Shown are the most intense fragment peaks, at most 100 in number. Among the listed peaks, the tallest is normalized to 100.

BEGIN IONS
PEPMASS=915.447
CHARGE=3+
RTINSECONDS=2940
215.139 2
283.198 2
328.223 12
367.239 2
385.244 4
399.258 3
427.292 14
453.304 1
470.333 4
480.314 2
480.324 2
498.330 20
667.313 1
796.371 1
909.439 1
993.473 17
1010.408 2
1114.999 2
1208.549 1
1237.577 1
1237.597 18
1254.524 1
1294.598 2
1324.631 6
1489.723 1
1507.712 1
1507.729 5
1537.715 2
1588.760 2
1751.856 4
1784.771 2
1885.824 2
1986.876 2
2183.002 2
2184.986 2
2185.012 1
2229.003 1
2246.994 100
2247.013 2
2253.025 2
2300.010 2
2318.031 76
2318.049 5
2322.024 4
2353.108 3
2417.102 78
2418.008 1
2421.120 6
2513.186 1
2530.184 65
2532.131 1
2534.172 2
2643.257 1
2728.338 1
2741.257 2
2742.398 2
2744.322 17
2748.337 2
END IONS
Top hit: TLIVAPYTTHC[Carbamidomethyl]YSPFPTQ[Deamidated]C[Carbamidomethyl]LM[Oxidation]VK (low)
Precursor neutral mass: 2743.319 Da
Identified fragments: 215.139 = b_2, 328.223 = b_3, 427.292 = b_4, 470.333 = a_5, 480.314 = b_5-H2O, 498.330 = b_5, 909.439 = precursor-H2O+++, 993.473 = y_8, 1114.999 = y_18-H2O++, 1237.597 = y_10, 1324.631 = y_11, 1489.723 = b_13-H2O, 1507.729 = b_13, 1751.856 = b_15, 1784.771 = y_14, 1885.824 = y_15, 1986.876 = y_16, 2183.002 = y_18-CH4SO, 2246.994 = y_18, 2300.010 = y_19-H2O, 2318.031 = y_19, 2353.108 = y_20-CH4SO, 2417.102 = y_20, 2530.184 = y_21, 2643.257 = y_22, 2744.322 = precursor

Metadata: The sample is from Chryseobacterium nematophagum. Recorded for this sample: material: culture supernatant (secreted proteins); genotype: wild type; time: overnight culture; extract: TCA precipitation. Cleaved with trypsin. Source instrument: timsTOF HT.